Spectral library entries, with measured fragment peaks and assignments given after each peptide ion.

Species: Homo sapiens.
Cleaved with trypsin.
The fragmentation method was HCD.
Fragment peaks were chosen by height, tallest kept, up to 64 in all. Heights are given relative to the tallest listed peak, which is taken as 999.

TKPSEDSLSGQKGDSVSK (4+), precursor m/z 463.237
129.1029 752 y1-H2O
130.0867 82 y1-NH3
136.0761 66
147.1137 175 y1
157.0980 51 internal PS-CO
173.1295 138 internal SL-CO
185.0930 66 internal PS
201.1243 75 internal SL
212.1403 61 b2-H2O
216.1353 83 y2-H2O
230.1512 162 b2
234.1456 309 y2
235.0932 64
240.1348 82
273.1205 52 internal SGQ
296.1252 86 internal PSE-H2O
314.1356 68 internal PSE
359.0306 158
360.0315 322
361.0273 192
404.1882 66
406.7126 53
415.7209 75 y8-H2O++
416.2198 79 y8-NH3++
420.2477 123 y4
428.8550 57
429.1642 294 internal PSED
430.0916 336
430.1611 45
431.0894 262
446.1225 55
446.1812 34
447.1183 102
451.0482 83
451.2496 83
453.2396 265 y9++
454.9756 53
464.9578 290
487.7499 86 y10-H2O++
488.2530 92 y10-H2O++ isotope
496.7564 999 y10++
498.1845 71
516.1942 124 internal PSEDS
534.9267 90
540.9293 82 y16+++
553.3003 212 y11++
573.2643 72
574.2804 57 y6-H2O
592.2963 316 y6
596.8172 160 y12++
640.3025 64 b6-H2O
640.8087 71
654.3364 98 y13++
654.8303 118
658.3126 49 b6
660.2985 29
710.3214 29
720.3941 154 y7
727.3254 136 b7-H2O
745.3370 171 b7
759.3629 61 b15++
762.3611 30 y15++
846.3967 31
992.5056 69 y10
Confidence in the match: very high

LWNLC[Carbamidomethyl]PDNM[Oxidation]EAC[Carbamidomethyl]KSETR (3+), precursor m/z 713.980
113.1075 33
120.0808 152
129.1025 354
130.0863 32
132.0807 31
133.0431 125 Imm-C(cam)
136.0756 116
141.1023 433
147.1124 33
157.1334 92
159.0915 165 Imm-W
173.1286 38
175.1192 179 y1
187.0870 148
200.1395 148 internal NL-CO
201.1239 31
219.1492 38
228.1337 126 internal NL
272.1757 450 a2
276.1667 122 y2
300.1708 424 b2
301.1297 142 internal WN
373.1164 34 internal C[Carbamidomethyl]PD
388.1643 135 internal NLC[Carbamidomethyl]
400.2182 38
414.2132 321 b3
492.2408 44 y4
621.2646 128 y10++
622.8505 86
623.8306 261
655.8284 493
670.9438 35
678.7783 82 y11++
681.3454 999
695.3055 253 y12-CH4SO++
704.3417 34
704.3960 43
704.8456 43
705.9034 40
707.3474 37
718.8032 42
719.2944 33
727.3063 937 y12++
767.3115 41
775.3221 255 y13-CH4SO++
780.3649 36 y6
798.3115 41 y13-H2O++
798.8049 115 y13-NH3++
801.4933 91
807.3207 379 y13++
820.4288 93
826.9317 36
832.3649 33
863.8633 179 y14++
888.8815 133 y15-CH4SO++
894.8065 36
912.3715 50 y15-NH3++
916.5153 209
920.8855 297 y15++
980.4420 39 y8
1029.5963 87
1130.6555 40
1389.5961 89
1453.6105 60 y12
Confidence in the match: very high